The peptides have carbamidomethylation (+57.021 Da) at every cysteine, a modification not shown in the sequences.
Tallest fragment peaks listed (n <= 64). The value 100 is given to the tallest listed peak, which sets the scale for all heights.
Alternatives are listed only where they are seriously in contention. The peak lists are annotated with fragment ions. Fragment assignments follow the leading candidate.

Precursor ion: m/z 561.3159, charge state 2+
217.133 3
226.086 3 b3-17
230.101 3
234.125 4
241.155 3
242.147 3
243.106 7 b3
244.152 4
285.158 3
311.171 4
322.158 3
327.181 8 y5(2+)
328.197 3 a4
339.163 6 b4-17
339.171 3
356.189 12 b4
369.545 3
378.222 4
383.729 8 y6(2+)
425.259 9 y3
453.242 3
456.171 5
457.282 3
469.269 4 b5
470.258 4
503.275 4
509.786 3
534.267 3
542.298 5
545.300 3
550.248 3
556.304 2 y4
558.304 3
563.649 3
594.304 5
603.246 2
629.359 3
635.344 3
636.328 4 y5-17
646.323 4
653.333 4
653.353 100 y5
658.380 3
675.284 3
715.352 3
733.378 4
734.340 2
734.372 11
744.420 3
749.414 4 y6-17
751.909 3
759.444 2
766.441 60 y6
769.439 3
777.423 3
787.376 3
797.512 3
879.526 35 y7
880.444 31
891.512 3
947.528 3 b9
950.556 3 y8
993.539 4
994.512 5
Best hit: NGAILPMLHR (0.99)
PTMs: none; Elemental formula: C49H84N16O12S; Mass error: -0.3 ppm; Cleavages seen: 7 of 9; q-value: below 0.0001; Order taken from the database: N1-G2, L8-H9

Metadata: Species of origin: Flavobacterium johnsoniae. The sample: medium: CYE medium. Protease for the digest: trypsin. The experiment used timsTOF Pro as its mass spectrometer.